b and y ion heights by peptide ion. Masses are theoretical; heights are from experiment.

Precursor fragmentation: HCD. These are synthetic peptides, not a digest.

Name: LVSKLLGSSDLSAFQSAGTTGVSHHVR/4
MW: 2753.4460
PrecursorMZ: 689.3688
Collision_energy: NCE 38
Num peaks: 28
175.119 999 y1
213.160 152 b2
274.187 214 y2
318.172 50 y5²⁺
396.217 87 y7²⁺
411.246 227 y3
428.287 69 b4
446.741 42 y8²⁺
497.265 56 y9²⁺
525.776 81 y10²⁺
541.371 121 b5
548.305 142 y4
604.810 128 y12²⁺
635.337 366 y5
654.455 80 b6
734.406 96 y6
742.374 100 y14²⁺
776.396 95 y23³⁺
791.427 331 y7
821.408 45 y16²⁺
892.475 262 y8
993.522 122 y9
1000.567 126 b10
1022.496 84 y20²⁺
1050.544 255 y10
1121.581 149 y11
1208.613 206 y12
1336.672 44 y13

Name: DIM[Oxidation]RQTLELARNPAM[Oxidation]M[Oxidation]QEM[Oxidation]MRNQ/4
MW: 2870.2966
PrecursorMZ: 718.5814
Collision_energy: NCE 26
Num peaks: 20
147.076 999 y1
229.118 107 b2
261.119 37 y2
381.184 87 b6²⁺
417.220 90 y3
502.247 70 b8²⁺
542.619 35 b14³⁺
548.261 47 y4
591.631 68 b15³⁺
672.359 49 b11²⁺
683.329 100 b17³⁺
695.296 269 y5
729.380 335 b12²⁺
761.361 154 b6
813.425 298 b14²⁺
824.339 182 y6
874.445 88 b7
886.943 284 b15²⁺
960.460 94 b16²⁺
1003.488 85 b8

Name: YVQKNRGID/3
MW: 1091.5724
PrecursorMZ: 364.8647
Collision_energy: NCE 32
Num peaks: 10
134.045 402 y1
247.129 66 y2
263.139 70 b2
351.698 145 y6²⁺
415.728 69 y7²⁺
460.251 113 y4
465.262 120 y8²⁺
574.294 756 y5
702.389 999 y6
830.448 220 y7

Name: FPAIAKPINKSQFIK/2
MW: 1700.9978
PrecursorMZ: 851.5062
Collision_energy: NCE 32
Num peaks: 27
147.113 155 y1
245.128 403 b2
260.197 89 y2
316.166 857 b3
407.265 80 y3
429.250 267 b4
500.287 212 b5
535.324 54 y4
537.819 44 y9²⁺
601.866 50 y10²⁺
622.356 138 y5
628.382 193 b6
648.377 72 b12²⁺
693.927 47 y12²⁺
721.911 56 b13²⁺
725.434 18 b7
750.451 48 y6
777.972 143 y14²⁺
838.519 21 b8
864.494 93 y7
977.578 28 y8
1074.631 999 y9
1202.726 204 y10
1273.763 278 y11
1295.747 54 b12
1386.847 54 y12
1457.884 96 y13

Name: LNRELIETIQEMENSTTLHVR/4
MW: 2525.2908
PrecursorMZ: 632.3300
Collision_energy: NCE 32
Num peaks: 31
175.119 460 y1
228.134 134 b2
274.187 187 y2
313.685 60 b5²⁺
370.227 108 b6²⁺
396.533 78 y10³⁺
407.233 65 y7²⁺
411.246 470 y3
434.748 133 b7²⁺
464.254 181 y8²⁺
485.272 430 b8²⁺
513.278 126 b4
524.330 210 y4
528.775 191 y9²⁺
594.296 650 y10²⁺
625.378 416 y5
626.362 999 b5
658.817 826 y11²⁺
722.846 980 y12²⁺
726.426 339 y6
739.446 501 b6
800.406 198 b13²⁺
813.458 423 y7
829.912 133 y14²⁺
868.489 560 b7
927.501 409 y8
969.536 840 b8
1056.543 242 y9
1082.620 172 b9
1187.584 144 y10
1316.626 95 y11

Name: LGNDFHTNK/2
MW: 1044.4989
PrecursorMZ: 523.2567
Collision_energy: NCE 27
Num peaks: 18
147.113 140 y1
171.113 263 b2
261.156 182 y2
285.156 84 b3
362.203 334 y3
381.182 37 y6²⁺
400.183 198 b4
438.204 544 y7²⁺
466.715 999 y8²⁺
499.262 266 y4
547.251 34 b5
646.331 327 y5
684.310 203 b6
761.358 268 y6
785.358 100 b7
875.401 377 y7
899.401 106 b8
932.422 717 y8

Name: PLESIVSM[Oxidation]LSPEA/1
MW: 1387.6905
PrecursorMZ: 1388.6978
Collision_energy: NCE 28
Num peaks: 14
211.144 63 b2
316.150 372 y3
340.187 417 b3
403.182 149 y4
427.219 352 b4
540.303 579 b5
639.371 699 b6
726.403 349 b7
750.334 130 y7
849.402 98 y8
873.439 429 b8
986.523 526 b9
1073.555 999 b10
1299.650 114 b12

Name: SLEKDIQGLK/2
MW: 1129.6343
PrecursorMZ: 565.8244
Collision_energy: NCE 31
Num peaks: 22
147.113 328 y1
201.123 604 b2
260.197 76 y2
317.218 263 y3
330.166 135 b3
401.245 134 y7²⁺
407.719 16 b7²⁺
436.230 31 b8²⁺
445.277 153 y4
458.261 35 b4
465.766 345 y8²⁺
522.308 255 y9²⁺
558.361 264 y5
573.288 196 b5
673.388 656 y6
686.372 91 b6
801.483 713 y7
814.430 62 b7
871.452 190 b8
930.525 999 y8
984.536 87 b9
1043.609 9 y9

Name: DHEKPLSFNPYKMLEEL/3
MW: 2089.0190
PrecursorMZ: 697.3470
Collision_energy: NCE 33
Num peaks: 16
132.102 999 y1
253.093 870 b2
261.145 89 y2
382.136 355 b3
477.738 98 b8²⁺
503.271 109 y4
510.231 158 b4
511.765 289 y8²⁺
534.759 161 b9²⁺
583.285 139 b10²⁺
720.367 168 b6
794.385 113 b13²⁺
915.448 156 b15²⁺
954.468 142 b8
1022.523 334 y8
1068.511 208 b9

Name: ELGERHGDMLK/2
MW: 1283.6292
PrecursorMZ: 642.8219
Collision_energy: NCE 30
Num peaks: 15
147.113 701 y1
260.197 304 y2
391.237 490 y3
447.707 796 b8²⁺
513.227 999 b9²⁺
521.759 291 y9²⁺
563.286 60 y5
569.769 583 b10²⁺
578.301 400 y10²⁺
585.299 50 b5
700.345 57 y6
894.406 959 b8
1025.447 572 b9
1042.510 231 y9
1138.531 557 b10

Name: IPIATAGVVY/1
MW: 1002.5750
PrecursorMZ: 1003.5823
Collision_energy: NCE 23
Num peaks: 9
395.265 21 b4
496.313 79 b5
567.350 169 b6
609.324 50 y6
624.372 135 b7
680.361 43 y7
723.440 999 b8
822.508 850 b9
890.498 19 y9

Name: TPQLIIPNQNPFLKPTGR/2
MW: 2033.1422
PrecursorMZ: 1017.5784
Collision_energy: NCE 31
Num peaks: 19
199.108 23 b2
327.166 60 b3
430.241 169 y4
440.250 282 b4
553.334 230 b5
558.336 55 y5
666.419 82 b6
684.873 100 y12²⁺
741.415 45 y13²⁺
797.957 17 y14²⁺
915.541 85 y8
967.055 30 y17²⁺
1029.584 28 y9
1157.643 17 y10
1271.686 33 y11
1368.738 999 y12
1481.822 272 y13
1594.906 120 y14
1707.990 38 y15

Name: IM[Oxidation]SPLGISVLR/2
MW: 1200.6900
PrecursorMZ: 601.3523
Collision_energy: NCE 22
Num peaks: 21
175.119 29 y1
261.127 624 b2
288.203 32 y2
348.159 304 b3
387.271 16 y3
427.777 52 y8²⁺
445.212 9 b4
471.293 119 y9²⁺
474.303 159 y4
544.810 178 y10²⁺
558.296 41 b5
587.388 31 y5
615.317 21 b6
644.409 122 y6
728.401 73 b7
757.493 29 y7
854.546 504 y8
914.502 9 b9
941.578 999 y9
1027.586 17 b10
1088.613 37 y10

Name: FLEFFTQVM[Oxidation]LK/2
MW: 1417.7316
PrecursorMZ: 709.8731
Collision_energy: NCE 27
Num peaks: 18
147.113 76 y1
260.197 34 y2
261.160 999 b2
390.202 590 b3
407.232 194 y3
441.741 80 y7²⁺
506.301 199 y4
537.271 154 b4
579.797 29 y9²⁺
634.359 196 y5
636.339 39 y10²⁺
684.339 41 b5
735.407 647 y6
882.475 790 y7
1012.514 26 b8
1029.544 840 y8
1158.586 986 y9
1271.670 40 y10